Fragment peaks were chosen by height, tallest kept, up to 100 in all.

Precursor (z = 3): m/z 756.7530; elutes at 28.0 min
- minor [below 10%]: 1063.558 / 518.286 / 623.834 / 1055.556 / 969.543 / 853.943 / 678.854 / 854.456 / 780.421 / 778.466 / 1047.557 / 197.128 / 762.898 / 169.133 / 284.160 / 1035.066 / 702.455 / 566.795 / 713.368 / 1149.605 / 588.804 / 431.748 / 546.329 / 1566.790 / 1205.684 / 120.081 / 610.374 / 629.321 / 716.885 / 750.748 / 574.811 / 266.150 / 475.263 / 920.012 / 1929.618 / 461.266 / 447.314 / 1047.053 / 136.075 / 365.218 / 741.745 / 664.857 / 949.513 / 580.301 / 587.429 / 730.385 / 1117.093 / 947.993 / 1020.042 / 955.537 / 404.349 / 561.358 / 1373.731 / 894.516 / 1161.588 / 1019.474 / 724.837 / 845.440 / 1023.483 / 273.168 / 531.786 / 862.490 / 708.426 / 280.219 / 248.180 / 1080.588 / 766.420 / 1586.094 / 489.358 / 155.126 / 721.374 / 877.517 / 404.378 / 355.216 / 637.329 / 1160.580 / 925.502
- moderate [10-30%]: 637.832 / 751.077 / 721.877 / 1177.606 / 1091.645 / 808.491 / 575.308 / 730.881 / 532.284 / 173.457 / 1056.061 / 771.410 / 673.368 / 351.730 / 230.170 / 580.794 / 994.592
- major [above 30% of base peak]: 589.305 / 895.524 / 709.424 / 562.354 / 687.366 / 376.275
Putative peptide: [TMT6plex]-K[TMT6plex]DC[Carbamidomethyl]SNNPVSVFWK[TMT6plex], probability 99%
PTMs: a TMT 6/10/11-plex tag on the N-terminus, a TMT 6/10/11-plex tag on K1, carbamidomethylation on C3 and a TMT 6/10/11-plex tag on K13; Formula: C94[13C]12H165N22[15N]3O27S; Monoisotopic mass: 2267.2341 Da; Precursor mass error: +1.3 ppm; Order not shown by the fragments: none
Annotated peaks: 120.081 F immonium, 169.133 int(PV-CO), 197.128 int(PV), 230.170 cleaved tag, 266.150 int(PVS-H2O), 273.168 y2-NH3 2+, 284.160 int(PVS), 351.730 b2 2+, 355.216 y3 2+, 376.275 y1, 431.748 b3 2+, 475.263 b4 2+, 532.284 b5 2+, 546.329 y7 2+, 562.354 y2, 580.301 b6-H2O 2+, 580.794 b6-NH3 2+, 587.429 b1, 589.305 b6 2+, 629.321 b7-NH3 2+, 637.832 b7 2+, 678.854 b8-NH3 2+, 687.366 b8 2+, 702.455 b2, 709.424 y3, 721.877 b9-H2O 2+, 730.881 b9 2+, 750.748 prec-H2O 3+, 751.077 prec-NH3 3+, 771.410 b10-H2O 2+, 780.421 b10 2+, 808.491 y4, 845.440 b11-NH3 2+, 853.943 b11 2+, 862.490 b3, 877.517 y5-H2O, 895.524 y5, 949.513 b4, 994.592 y6, 1063.558 b5, 1091.645 y7, 1149.605 a6, 1160.580 b6-NH3, 1161.588 b6-NH3 isotope, 1177.606 b6, 1205.684 y8, 1373.731 b8, 1566.790 y11

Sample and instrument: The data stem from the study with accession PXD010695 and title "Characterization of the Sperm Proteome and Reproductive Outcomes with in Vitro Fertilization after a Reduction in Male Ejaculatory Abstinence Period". The biological source of the sample is Homo sapiens. Experimental condition: material: sperm from semen; clinical group: normal. enzyme=trypsin. Instrument: Orbitrap Fusion (fragmentation by HCD).